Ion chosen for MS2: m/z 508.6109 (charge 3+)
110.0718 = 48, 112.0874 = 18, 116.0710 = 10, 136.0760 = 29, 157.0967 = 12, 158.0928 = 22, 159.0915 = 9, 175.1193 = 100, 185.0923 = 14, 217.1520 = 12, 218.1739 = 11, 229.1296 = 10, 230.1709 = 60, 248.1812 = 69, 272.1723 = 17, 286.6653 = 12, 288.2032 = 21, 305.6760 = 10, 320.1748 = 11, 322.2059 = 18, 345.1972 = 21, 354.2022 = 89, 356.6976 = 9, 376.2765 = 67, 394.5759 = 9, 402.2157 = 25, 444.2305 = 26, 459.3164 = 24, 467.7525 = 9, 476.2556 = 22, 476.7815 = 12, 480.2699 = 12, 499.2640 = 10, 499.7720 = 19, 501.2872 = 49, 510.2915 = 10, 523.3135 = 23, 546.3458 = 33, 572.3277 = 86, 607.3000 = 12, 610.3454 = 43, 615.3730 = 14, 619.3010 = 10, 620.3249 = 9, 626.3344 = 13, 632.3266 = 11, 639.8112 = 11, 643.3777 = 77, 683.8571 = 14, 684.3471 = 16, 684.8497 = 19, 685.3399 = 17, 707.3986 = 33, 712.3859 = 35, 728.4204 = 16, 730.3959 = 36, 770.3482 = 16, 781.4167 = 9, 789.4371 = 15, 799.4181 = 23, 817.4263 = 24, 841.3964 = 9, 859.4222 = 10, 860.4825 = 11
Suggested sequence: [TMT6plex]-GDVAASSPSM[Oxidation]K[TMT6plex] (confidence 99%)
Modified residues: a TMT 6/10/11-plex tag on the N-terminus, oxidation on M10 and a TMT 6/10/11-plex tag on K11 | Chemical formula: C58[13C]8H112N14[15N]2O22S | Monoisotopic mass: 1522.8067 Da | Mass error: +2.7 ppm | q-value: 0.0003 | Source protein: AHNAK nucleoprotein (Ahnak, A0ABK0LFP9) | Organism: Rattus norvegicus | Neutral mass: 1522.811 Da | Residues the ladder does not order: G1-D2, A5-S6
Matched peaks: y1+ 376.2765; y2+ 523.3135; y3+ 610.3454; y3++ 305.6760; y4+ 707.3986; y4++ 354.2022; b2+ 402.2157; b3+ 501.2872; b4+ 572.3277; b6+ 730.3959; b7+ 817.4263; y2-CH4SO+ 459.3164; y3-CH4SO+ 546.3458; y4-CH4SO++ 322.2059; y4-H2O++ 345.1972; y7-H2O++ 467.7525; b6-H2O+ 712.3859; b7-H2O+ 799.4181; a7+ 789.4371; intact tag 230.1709

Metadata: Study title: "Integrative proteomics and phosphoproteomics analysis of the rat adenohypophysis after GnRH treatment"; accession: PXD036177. The sample was obtained from Rattus norvegicus. The sample: material: adenohypophysis; multiplexed conditions: negative control and GnRH (gonadorelin) treated. Enzyme: trypsin. Instrument: Q Exactive HF, HCD.